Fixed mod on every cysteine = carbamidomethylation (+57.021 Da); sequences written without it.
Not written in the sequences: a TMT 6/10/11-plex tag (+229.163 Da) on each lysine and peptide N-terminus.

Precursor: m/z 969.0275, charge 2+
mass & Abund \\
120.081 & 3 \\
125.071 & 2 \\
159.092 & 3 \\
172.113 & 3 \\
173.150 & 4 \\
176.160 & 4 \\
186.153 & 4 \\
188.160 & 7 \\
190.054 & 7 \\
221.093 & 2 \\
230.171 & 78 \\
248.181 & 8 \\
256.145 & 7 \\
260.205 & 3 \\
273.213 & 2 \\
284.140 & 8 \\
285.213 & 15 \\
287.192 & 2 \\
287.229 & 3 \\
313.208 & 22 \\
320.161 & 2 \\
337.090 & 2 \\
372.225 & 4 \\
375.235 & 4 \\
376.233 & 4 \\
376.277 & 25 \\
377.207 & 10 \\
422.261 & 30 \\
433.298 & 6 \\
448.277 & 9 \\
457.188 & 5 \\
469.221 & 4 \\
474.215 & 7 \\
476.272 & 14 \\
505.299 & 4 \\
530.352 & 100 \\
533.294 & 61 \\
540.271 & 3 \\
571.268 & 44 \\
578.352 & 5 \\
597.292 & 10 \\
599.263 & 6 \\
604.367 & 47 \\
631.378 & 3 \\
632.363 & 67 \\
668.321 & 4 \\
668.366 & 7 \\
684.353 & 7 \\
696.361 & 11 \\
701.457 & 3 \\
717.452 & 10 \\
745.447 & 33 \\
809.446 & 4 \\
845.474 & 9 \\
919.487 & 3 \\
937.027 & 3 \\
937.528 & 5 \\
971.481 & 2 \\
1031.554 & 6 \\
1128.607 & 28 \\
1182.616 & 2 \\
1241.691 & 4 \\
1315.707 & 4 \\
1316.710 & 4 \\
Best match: M(ox)YGVLPWN(-nh3)AFPGK, 0.70
Precursor neutral mass: 1936.040 Da
Peak assignments:
mz,ion
120.081,Imm-F
159.092,Imm-W
230.171,intact tag
320.161,int. YGV
376.277,y1
377.207,b1
433.298,y2
476.272,b2-CH4SO
530.352,y3
533.294,b3-CH4SO
540.271,b2
597.292,b3
599.263,int. PWN(-nh3)AF
632.363,b4-CH4SO
668.366,a4
696.361,b4
745.447,b5-CH4SO
809.446,b5
845.474,y6
937.027,precursor-CH4SO++
937.528,precursor-CH4SO++ iso1
1031.554,y7
1128.607,y8
1241.691,y9

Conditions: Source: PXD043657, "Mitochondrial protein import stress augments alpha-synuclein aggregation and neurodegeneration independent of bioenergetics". Material from Mus musculus was analysed. Recorded for this sample: material: spinal cord, Triton X-100 insoluble fraction; extract: 0.5% Triton X-100 insoluble fraction. Digestion of the proteins employed trypsin. Data acquired on Orbitrap Fusion Lumos.